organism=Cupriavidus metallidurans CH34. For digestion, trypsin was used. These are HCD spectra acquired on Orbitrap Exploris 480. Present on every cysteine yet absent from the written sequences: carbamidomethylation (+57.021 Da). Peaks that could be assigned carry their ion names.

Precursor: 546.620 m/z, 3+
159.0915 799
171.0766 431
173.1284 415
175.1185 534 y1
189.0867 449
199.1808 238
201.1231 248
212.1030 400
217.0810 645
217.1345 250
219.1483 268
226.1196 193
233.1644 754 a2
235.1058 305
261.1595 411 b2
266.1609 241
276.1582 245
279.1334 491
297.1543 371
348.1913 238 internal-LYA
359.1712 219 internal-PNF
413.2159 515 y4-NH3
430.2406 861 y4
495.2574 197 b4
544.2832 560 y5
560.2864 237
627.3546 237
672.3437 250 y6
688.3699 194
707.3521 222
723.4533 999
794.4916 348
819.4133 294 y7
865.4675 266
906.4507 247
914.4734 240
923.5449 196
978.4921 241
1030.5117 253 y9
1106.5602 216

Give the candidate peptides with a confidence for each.
FLYALPNFQNPTGR
Match confidence: 99%
Another precursor seems to contribute: TDEWSLAQFFHKE, charge 3, m/z 546.59; its peaks: b2 217.0810; y4 560.2864; y5 707.3521; y7 906.4507; y9 1106.5602